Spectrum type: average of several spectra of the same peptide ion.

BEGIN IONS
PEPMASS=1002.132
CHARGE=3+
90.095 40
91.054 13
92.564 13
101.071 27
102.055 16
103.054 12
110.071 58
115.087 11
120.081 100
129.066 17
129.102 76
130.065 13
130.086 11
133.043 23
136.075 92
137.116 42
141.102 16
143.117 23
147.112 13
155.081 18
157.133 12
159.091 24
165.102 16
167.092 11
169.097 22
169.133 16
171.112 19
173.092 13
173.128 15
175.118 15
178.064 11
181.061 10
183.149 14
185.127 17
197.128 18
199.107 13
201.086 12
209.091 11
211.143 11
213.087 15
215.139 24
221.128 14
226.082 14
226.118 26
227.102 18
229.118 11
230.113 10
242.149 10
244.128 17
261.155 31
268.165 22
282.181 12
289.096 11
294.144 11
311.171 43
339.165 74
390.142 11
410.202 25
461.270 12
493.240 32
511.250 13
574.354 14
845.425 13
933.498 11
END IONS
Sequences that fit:
1) Q(pyro)NLATFC(cam)QTWDDEN(deam)VHKLMDLSINK: good, 90%
PTMs: cyclisation to pyroglutamate on Q1, carbamidomethylation on C7 and deamidation on N14
Cleavages seen: 9 of 24
Identified fragments: {"F immonium": 120.081, "y1-H2O": 129.102, "b3": 339.165, "H immonium": 110.071, "a3": 311.171, "b5-H2O": 493.240, "y2": 261.155, "Q immonium": 101.071, "b4": 410.202, "W immonium": 159.091, "C(cam) immonium": 133.043, "y2-NH3": 244.128, "E immonium": 102.055, "b2": 226.082, "y5": 574.354, "b5": 511.250, "y1": 147.112, "y4": 461.270, "int(C(cam)QT)": 390.142, "y8": 933.498, "y1-NH3": 130.086}

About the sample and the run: Source species: Escherichia coli. Fragmentation method: HCD.